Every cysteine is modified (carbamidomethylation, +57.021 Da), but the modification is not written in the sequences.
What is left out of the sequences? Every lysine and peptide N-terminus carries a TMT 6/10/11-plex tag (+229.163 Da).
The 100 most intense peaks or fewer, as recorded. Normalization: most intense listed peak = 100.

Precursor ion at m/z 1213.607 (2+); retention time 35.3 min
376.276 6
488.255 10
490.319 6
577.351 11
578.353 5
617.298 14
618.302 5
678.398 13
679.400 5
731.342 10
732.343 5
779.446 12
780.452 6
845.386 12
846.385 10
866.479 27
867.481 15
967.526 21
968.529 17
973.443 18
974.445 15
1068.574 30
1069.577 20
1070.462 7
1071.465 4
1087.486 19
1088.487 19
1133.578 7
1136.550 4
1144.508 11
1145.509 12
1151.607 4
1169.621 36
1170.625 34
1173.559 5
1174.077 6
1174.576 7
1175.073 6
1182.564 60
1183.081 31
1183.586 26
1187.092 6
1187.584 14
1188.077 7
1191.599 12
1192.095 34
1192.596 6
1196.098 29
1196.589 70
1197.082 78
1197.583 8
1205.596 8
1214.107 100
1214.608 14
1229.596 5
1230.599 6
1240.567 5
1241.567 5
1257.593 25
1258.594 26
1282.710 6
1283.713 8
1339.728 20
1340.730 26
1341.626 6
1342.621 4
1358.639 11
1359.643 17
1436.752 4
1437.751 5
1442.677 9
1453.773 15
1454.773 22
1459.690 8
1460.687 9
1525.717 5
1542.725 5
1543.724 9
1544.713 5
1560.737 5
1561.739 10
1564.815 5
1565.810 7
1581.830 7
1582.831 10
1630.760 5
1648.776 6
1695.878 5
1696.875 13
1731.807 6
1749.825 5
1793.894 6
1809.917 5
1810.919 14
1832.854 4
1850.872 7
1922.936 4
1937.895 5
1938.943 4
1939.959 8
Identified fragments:
y1+ 376.276
y2+ 490.319
y3+ 577.351
y4+ 678.398
y5+ 779.446
y6+ 866.479
y7+ 967.526
y8+ 1068.574
y9+ 1169.621
y10+ 1282.710
y11+ 1339.728
y12+ 1453.773
y13+ 1581.830
y14+ 1695.878
y15+ 1809.917
y16+ 1938.943
b2+ 488.255
b3+ 617.298
b4+ 731.342
b5+ 845.386
b6+ 973.443
b7+ 1087.486
b8+ 1144.508
b9+ 1257.593
b10+ 1358.639
b11+ 1459.690
b12+ 1560.737
y9-H2O+ 1151.607
y12-NH3+ 1436.752
y13-NH3+ 1564.815
b7-NH3+ 1070.462
b9-NH3+ 1240.567
b12-H2O+ 1542.725
a9+ 1229.596
y3+ 13C 578.353
b3+ 13C 618.302
y4+ 13C 679.400
b4+ 13C 732.343
y5+ 13C 780.452
b5+ 13C 846.385
y6+ 13C 867.481
y7+ 13C 968.529
b6+ 13C 974.445
y8+ 13C 1069.577
b7-NH3+ 13C 1071.465
b7+ 13C 1088.487
b8+ 13C 1145.509
y9+ 13C 1170.625
a9+ 13C 1230.599
b9-NH3+ 13C 1241.567
b9+ 13C 1258.594
y10+ 13C 1283.713
y11+ 13C 1340.730
b10+ 13C 1359.643
y12-NH3+ 13C 1437.751
y12+ 13C 1454.773
b11+ 13C 1460.687
b12-H2O+ 13C 1543.724
y13-NH3+ 13C 1565.810
y13+ 13C 1582.831
y16+ 13C 1939.959
Ranking:
  EEENNQNGLTTTSTTSNK: 0.99
Modified residues: only the fixed ones
Molecular formula: C92[13C]8H166N26[15N]2O41
Monoisotopic mass: 2425.1974 Da
Intensity explained: 53%
Bonds covered: 16 of 17
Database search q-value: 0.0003
Protein match: 26S proteasome regulatory subunit RPN1, putative (PF3D7_0205900, O96153)
Taxon: Plasmodium falciparum
Residues whose order the peaks leave open: E1-E2

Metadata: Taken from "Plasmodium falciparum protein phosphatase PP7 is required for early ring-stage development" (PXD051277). In terms of species, the sample is from Plasmodium falciparum 3D7. The peptides come from proteins digested with trypsin. MS/MS on Orbitrap Eclipse, fragmentation by CID.